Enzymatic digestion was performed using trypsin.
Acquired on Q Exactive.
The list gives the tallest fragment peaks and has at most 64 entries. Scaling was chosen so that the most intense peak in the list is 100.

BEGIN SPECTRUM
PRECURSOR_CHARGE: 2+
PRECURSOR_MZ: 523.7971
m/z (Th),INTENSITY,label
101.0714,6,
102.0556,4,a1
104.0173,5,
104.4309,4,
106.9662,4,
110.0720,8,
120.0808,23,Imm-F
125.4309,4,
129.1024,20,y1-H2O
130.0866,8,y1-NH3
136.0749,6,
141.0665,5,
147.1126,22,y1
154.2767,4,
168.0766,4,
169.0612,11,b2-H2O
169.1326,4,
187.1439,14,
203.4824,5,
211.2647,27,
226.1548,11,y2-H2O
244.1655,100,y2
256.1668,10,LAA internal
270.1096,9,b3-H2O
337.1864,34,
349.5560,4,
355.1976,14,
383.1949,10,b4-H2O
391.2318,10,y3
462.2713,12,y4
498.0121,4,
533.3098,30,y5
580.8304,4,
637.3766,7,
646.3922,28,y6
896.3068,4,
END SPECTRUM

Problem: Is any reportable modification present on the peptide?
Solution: No reportable modification.

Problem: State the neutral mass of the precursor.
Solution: 1045.580 Da, from (m/z − 1.00728) × 2.

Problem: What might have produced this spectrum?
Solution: EGTILAAFPK
How sure: confident, 99%

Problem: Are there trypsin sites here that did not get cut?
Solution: Missed cleavages: none.

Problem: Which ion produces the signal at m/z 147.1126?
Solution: m/z 147.1126: y1, the last residue (K), charge 1+.